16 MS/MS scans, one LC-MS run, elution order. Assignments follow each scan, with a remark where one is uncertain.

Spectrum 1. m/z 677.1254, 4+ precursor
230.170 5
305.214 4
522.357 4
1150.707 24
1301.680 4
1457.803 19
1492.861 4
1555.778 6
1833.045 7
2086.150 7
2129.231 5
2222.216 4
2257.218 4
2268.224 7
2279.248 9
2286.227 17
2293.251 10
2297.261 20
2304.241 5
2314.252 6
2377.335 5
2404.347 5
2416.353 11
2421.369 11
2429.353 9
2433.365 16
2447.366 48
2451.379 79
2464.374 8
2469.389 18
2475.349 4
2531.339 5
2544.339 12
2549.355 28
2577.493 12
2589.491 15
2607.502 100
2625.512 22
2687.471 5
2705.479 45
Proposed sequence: [TMTpro]-SSPAAK[TMTpro]PGSTPSRPSS[Phospho]AK[TMTpro] (0.40); or [TMTpro]-SSPAAK[TMTpro]PGSTPSRPS[Phospho]SAK[TMTpro] (0.30); or [TMTpro]-SSPAAK[TMTpro]PGSTPS[Phospho]RPSSAK[TMTpro] (0.05)
These differ only in where the modification sits.
Explained peaks (top candidate): 522.36 y2, 1555.78 y12, 2314.25 y17, 1150.71 b6, 1492.86 b10, 1833.05 b13, 1457.80 y12-H3PO4, 2129.23 y16-H3PO4, 2086.15 b16-H3PO4, 2705.48 precursor, 305.21 tag ion

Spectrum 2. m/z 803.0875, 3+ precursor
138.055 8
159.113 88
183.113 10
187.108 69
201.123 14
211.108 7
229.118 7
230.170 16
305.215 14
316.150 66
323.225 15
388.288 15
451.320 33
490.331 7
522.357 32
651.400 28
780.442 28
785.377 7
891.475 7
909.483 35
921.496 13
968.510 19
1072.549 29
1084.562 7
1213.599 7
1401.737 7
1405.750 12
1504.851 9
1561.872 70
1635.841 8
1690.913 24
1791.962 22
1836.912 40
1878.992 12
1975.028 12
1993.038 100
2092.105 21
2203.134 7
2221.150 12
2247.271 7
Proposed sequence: SVEVGGSTEGK[TMTpro]YEEEAK[TMTpro] (0.99)
Mass error: -0.2 ppm
Organism: Rattus norvegicus
Explained peaks: 451.32 y1, 522.36 y2, 651.40 y3, 780.44 y4, 909.48 y5, 1072.55 y6, 1504.85 y7, 1561.87 y8, 1690.91 y9, 1791.96 y10, 1878.99 y11, 968.51 y12^2+, 1993.04 y13, 2092.11 y14, 2221.15 y15, 187.11 b2, 316.15 b3, 891.48 y5-H2O, 1975.03 y13-H2O, 2203.13 y15-H2O, 159.11 a2, 201.12 VE-CO internal, 211.11 VE-H2O internal, 229.12 VE internal, 490.33 GK[TMTpro] internal, 305.22 tag ion

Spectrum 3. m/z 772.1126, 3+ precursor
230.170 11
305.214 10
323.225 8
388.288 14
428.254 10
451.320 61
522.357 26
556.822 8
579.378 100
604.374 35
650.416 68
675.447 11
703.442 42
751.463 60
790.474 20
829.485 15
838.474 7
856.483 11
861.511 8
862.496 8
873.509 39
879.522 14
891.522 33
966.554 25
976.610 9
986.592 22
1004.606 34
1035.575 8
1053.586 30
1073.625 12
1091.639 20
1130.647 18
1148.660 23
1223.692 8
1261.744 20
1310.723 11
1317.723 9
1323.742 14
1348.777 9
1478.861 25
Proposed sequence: K[TMTpro]GNVSTISGLSSQTAGAK[TMTpro] (0.99)
Mass error: +0.5 ppm
Organism: Rattus norvegicus
Explained peaks: 451.32 y1, 522.36 y2, 579.38 y3, 650.42 y4, 751.46 y5, 879.52 y6, 966.55 y7, 1053.59 y8, 1223.69 y10, 1310.72 y11, 604.37 b3, 703.44 b4, 790.47 b5, 891.52 b6, 1004.61 b7, 1091.64 b8, 1148.66 b9, 1261.74 b10, 1348.78 b11, 861.51 y6-H2O, 862.50 y6-NH3, 1035.58 y8-H2O, 873.51 b6-H2O, 986.59 b7-H2O, 1073.63 b8-H2O, 1130.65 b9-H2O, 675.45 a4, 976.61 a7, 305.21 tag ion

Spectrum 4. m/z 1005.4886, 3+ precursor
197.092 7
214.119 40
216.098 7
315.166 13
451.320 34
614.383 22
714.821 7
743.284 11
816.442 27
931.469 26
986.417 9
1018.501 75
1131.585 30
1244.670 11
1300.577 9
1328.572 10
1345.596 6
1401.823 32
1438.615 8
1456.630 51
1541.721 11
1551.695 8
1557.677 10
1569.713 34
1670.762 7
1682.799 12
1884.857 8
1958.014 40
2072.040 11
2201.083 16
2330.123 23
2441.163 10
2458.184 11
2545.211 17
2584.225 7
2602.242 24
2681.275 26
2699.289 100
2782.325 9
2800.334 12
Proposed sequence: VNTPGSQEEDSRPSSAQLLSDDSYK[TMTpro] (0.90)
Mass error: +0.1 ppm
Organism: Rattus norvegicus
Explained peaks: 451.32 y1, 614.38 y2, 816.44 y4, 931.47 y5, 1018.50 y6, 1131.59 y7, 1244.67 y8, 1958.01 y15, 214.12 b2, 315.17 b3, 1300.58 b12, 2441.16 y19-H2O, 197.09 b2-NH3, 216.10 NT internal

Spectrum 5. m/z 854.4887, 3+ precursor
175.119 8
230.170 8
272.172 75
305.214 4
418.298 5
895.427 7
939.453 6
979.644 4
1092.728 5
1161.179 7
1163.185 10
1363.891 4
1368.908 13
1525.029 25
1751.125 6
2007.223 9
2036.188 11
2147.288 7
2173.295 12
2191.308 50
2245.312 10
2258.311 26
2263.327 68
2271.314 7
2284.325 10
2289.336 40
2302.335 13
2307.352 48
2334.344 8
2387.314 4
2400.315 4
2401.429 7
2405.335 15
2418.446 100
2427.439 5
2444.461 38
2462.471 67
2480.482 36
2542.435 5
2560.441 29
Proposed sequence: [TMTpro]-IK[TMTpro]ELK[TMTpro]PEQETT[Phospho]PR (0.85); or [TMTpro]-IK[TMTpro]ELK[TMTpro]PEQET[Phospho]TPR (0.10)
These differ only in where the modification sits.
Mass error: -0.2 ppm
Organism: Rattus norvegicus
Explained peaks (top candidate): 175.12 y1, 272.17 y2, 418.30 b1, 979.64 b3, 1092.73 b4, 1525.03 b5, 1751.13 b7, 939.45 y8-H3PO4, 305.21 tag ion

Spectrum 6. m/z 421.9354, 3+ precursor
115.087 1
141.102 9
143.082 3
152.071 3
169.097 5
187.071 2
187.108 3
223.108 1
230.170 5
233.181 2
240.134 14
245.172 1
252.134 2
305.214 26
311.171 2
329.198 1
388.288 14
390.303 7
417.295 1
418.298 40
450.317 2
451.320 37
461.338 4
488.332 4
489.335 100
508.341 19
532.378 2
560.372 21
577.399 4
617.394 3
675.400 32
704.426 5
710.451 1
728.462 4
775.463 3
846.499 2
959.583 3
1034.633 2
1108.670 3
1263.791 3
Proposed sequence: [TMTpro]-LAAD[Dehydrated]VGK[TMTpro] (0.65)
Explained peaks: 451.32 y1, 508.34 y2, 704.43 y4, 775.46 y5, 846.50 y6, 418.30 b1, 489.34 b2, 560.37 b3, 390.30 a1, 461.34 a2, 532.38 a3, 1263.79 precursor, 115.09 AA-CO internal, 143.08 AA internal, 305.21 tag ion

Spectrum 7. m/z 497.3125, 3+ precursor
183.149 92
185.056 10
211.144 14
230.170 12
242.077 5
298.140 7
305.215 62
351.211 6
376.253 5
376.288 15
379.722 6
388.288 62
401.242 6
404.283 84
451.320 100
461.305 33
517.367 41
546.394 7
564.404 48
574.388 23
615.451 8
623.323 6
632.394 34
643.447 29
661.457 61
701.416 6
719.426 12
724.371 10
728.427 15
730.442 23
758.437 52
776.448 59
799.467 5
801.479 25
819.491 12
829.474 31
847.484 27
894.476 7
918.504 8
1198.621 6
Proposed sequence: not identified

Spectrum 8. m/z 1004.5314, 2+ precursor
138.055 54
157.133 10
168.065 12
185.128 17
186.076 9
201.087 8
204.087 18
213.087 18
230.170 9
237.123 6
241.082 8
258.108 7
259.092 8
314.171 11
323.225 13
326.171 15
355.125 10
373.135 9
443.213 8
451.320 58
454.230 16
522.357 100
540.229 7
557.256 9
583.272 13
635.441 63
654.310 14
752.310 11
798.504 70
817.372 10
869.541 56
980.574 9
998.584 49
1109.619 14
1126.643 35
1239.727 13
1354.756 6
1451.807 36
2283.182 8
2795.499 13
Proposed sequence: LAEENPDLQEAYIAK[TMTpro] (0.99)
Mass error: -0.1 ppm
Organism: Rattus norvegicus
Explained peaks: 451.32 y1, 522.36 y2, 635.44 y3, 798.50 y4, 869.54 y5, 998.58 y6, 1126.64 y7, 1239.73 y8, 1354.76 y9, 1451.81 y10, 185.13 b2, 314.17 b3, 443.21 b4, 557.26 b5, 654.31 b6, 980.57 y6-H2O, 1109.62 y7-NH3, 540.23 b5-NH3, 752.31 b7-NH3, 157.13 a2, 201.09 AE internal, 213.09 PD internal, 241.08 EE-H2O internal, 258.11 QE internal, 259.09 EE internal, 326.17 PDL internal, 355.13 EEN-H2O internal, 373.14 EEN internal, 454.23 PDLQ internal, 583.27 PDLQE internal

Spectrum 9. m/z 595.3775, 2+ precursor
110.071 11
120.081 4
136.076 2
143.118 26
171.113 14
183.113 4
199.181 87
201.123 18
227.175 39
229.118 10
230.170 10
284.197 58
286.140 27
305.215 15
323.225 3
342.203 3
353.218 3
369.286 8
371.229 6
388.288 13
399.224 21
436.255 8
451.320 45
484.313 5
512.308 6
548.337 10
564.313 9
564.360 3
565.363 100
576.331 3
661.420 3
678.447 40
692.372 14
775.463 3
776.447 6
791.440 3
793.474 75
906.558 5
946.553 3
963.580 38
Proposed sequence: IIGIDINK[TMTpro] (0.99)
Mass error: +0.2 ppm
Explained peaks: 451.32 y1, 565.36 y2, 678.45 y3, 793.47 y4, 906.56 y5, 963.58 y6, 227.18 b2, 284.20 b3, 512.31 b5, 548.34 y2-NH3, 661.42 y3-NH3, 775.46 y4-H2O, 776.45 y4-NH3, 946.55 y6-NH3, 199.18 a2, 484.31 a5, 143.12 IG-CO internal, 171.11 IG internal, 201.12 ID-CO internal, 229.12 ID internal, 286.14 GID internal, 342.20 IDI internal, 399.22 IGID internal, 305.22 tag ion

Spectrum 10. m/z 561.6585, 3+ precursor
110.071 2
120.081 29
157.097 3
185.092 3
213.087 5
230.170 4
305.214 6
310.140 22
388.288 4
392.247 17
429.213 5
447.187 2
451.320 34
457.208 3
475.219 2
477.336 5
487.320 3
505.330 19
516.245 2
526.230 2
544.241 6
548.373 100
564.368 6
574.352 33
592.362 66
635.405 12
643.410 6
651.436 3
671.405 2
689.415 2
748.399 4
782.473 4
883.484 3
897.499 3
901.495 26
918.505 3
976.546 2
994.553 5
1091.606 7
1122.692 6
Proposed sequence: [TMTpro]-SISPPDFSPK[TMTpro] (0.99)
Mass error: +0.0 ppm
Organism: Rattus norvegicus
Explained peaks: 451.32 y1, 548.37 y2, 635.41 y3, 782.47 y4, 897.50 y5, 994.55 y6, 1091.61 y7, 392.25 b1, 505.33 b2, 592.36 b3, 689.42 b4, 901.50 b6, 976.55 y6-H2O, 487.32 b2-H2O, 574.35 b3-H2O, 671.41 b4-H2O, 883.48 b6-H2O, 477.34 a2, 564.37 a3, 157.10 SP-CO internal, 185.09 SP internal, 213.09 PD internal, 310.14 PPD internal, 447.19 PDFS internal, 457.21 PPDF internal, 544.24 PPDFS internal, 120.08 immonium F, 305.21 tag ion

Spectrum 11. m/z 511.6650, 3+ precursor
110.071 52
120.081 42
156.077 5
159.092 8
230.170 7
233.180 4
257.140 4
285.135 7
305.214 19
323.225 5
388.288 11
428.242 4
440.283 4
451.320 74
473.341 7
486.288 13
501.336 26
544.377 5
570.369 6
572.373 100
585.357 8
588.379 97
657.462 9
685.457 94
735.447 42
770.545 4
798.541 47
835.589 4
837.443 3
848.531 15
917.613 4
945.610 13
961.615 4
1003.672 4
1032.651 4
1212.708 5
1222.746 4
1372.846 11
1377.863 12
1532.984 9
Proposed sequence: [TMTpro]-PVALLFHK[TMTpro] (0.99)
Mass error: -0.3 ppm
Organism: Rattus norvegicus
Explained peaks: 451.32 y1, 588.38 y2, 735.45 y3, 848.53 y4, 961.62 y5, 1032.65 y6, 501.34 b2, 572.37 b3, 685.46 b4, 798.54 b5, 945.61 b6, 570.37 y2-H2O, 473.34 a2, 544.38 a3, 657.46 a4, 770.55 a5, 917.61 a6, 1532.98 precursor, 257.14 FH-CO internal, 285.14 FH internal, 110.07 immonium H, 120.08 immonium F, 305.21 tag ion

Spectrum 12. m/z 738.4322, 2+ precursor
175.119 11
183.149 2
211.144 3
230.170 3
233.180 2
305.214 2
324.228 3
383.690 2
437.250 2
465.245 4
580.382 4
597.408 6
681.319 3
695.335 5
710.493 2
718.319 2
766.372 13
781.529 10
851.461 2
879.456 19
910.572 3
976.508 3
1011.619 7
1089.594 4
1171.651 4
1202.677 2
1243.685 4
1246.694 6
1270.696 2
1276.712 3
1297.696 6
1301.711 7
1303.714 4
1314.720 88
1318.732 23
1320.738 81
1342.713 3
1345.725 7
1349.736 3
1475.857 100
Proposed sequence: [TMTpro]-C[Carbamidomethyl]TEALPLLVR (0.99)
Mass error: -0.3 ppm
Organism: Rattus norvegicus
Explained peaks: 175.12 y1, 597.41 y5, 710.49 y6, 781.53 y7, 910.57 y8, 1011.62 y9, 465.25 b1, 695.34 b3, 766.37 b4, 879.46 b5, 976.51 b6, 1089.59 b7, 1202.68 b8, 580.38 y5-NH3, 437.25 a1, 851.46 a5, 1475.86 precursor, 324.23 LPL internal, 305.21 tag ion

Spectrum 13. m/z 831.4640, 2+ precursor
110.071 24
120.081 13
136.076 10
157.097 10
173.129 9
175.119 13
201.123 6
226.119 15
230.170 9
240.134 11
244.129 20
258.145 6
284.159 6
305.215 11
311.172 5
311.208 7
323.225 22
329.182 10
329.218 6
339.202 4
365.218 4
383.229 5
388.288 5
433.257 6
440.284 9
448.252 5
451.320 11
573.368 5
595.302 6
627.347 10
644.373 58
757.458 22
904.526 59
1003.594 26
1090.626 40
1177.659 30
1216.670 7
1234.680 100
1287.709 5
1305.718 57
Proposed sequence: VGSLAGSSVFLPVSVSR (0.99)
Mass error: -0.8 ppm
Organism: Rattus norvegicus
Explained peaks: 175.12 y1, 448.25 y4, 644.37 y6, 757.46 y7, 904.53 y8, 1003.59 y9, 1090.63 y10, 1177.66 y11, 1234.68 y12, 1305.72 y13, 157.10 b2, 244.13 b3, 627.35 y6-NH3, 1216.67 y12-H2O, 1287.71 y13-H2O, 226.12 b3-H2O, 339.20 b4-H2O, 173.13 SL-CO internal, 201.12 SL internal, 240.13 GSL-H2O internal, 258.15 GSL internal, 284.16 PVS internal, 329.18 GSLA internal, 383.23 PVSV internal, 120.08 immonium F

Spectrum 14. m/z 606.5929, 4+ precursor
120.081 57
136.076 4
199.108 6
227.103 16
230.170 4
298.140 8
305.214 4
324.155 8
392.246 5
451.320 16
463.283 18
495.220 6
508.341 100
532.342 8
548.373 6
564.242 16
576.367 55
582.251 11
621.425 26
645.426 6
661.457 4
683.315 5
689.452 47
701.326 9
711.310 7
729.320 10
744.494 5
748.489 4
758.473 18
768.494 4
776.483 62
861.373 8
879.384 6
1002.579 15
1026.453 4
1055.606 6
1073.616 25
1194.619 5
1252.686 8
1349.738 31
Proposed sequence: [TMTpro]-SALLSPEAPPEGGGSFLGK[TMTpro] isolated at M+1 (0.99)
Organism: Rattus norvegicus
Explained peaks: 451.32 y1, 508.34 y2, 621.43 y3, 768.49 y4, 1252.69 y10, 1349.74 y11, 392.25 b1, 463.28 b2, 576.37 b3, 689.45 b4, 776.48 b5, 1002.58 b7, 1073.62 b8, 758.47 b5-H2O, 1055.61 b8-H2O, 548.37 a3, 661.46 a4, 748.49 a5, 199.11 PE-CO internal, 227.10 PE internal, 298.14 PEA internal, 324.16 PPE internal, 495.22 PPEGGG internal, 120.08 immonium F, 305.21 tag ion

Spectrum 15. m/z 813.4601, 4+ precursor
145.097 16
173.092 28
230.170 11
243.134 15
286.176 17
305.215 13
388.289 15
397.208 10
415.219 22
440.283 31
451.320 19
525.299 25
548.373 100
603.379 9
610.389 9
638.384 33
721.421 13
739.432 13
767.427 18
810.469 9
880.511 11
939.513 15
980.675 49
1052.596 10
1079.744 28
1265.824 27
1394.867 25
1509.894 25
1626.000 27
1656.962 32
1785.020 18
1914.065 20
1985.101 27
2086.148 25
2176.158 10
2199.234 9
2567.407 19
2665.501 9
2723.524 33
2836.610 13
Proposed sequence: [TMTpro]-TAIELGYLTAEQFDEWVK[TMTpro]PK[TMTpro] (0.99)
Mass error: +0.2 ppm
Organism: Rattus norvegicus
Explained peaks: 451.32 y1, 548.37 y2, 980.68 y3, 1079.74 y4, 1265.82 y5, 1394.87 y6, 1509.89 y7, 1656.96 y8, 1785.02 y9, 1914.07 y10, 1985.10 y11, 2086.15 y12, 2199.23 y13, 1052.60 b7, 145.10 TA-CO internal, 173.09 TA internal, 243.13 IE internal, 286.18 LTA internal, 415.22 LTAE internal, 305.22 tag ion

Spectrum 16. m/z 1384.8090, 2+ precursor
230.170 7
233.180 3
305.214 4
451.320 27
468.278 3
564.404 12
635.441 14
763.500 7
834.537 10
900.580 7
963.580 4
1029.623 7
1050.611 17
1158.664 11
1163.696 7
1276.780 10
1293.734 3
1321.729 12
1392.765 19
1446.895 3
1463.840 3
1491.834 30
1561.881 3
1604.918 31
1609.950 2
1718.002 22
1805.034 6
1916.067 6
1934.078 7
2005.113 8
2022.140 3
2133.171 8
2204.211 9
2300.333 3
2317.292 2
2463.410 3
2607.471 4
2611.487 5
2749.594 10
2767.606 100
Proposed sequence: [TMTpro]-YK[TMTpro]EEYAVLISEAQAIK[TMTpro] isolated at M+1 (0.99)
Explained peaks: 451.32 y1, 564.40 y2, 635.44 y3, 763.50 y4, 834.54 y5, 963.58 y6, 1050.61 y7, 1163.70 y8, 1276.78 y9, 1446.90 y11, 1609.95 y12, 2300.33 y15, 468.28 b1, 900.58 b2, 1029.62 b3, 1158.66 b4, 1321.73 b5, 1392.77 b6, 1491.83 b7, 1604.92 b8, 1718.00 b9, 1805.03 b10, 1934.08 b11, 2005.11 b12, 2133.17 b13, 2204.21 b14, 2317.29 b15, 1916.07 b11-H2O, 1293.73 a5, 1463.84 a7, 2767.61 precursor, 305.21 tag ion

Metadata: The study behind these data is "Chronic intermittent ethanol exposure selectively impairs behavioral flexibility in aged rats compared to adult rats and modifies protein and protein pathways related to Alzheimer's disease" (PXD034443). Organism(s): Rattus norvegicus. Sample conditions: material: hippocampus; time: young adult (8 weeks old at start); tmt mix: ethanol gavage and water gavage rats; fraction: 7. Protease for the digest: trypsin. Data were collected on Q Exactive HF.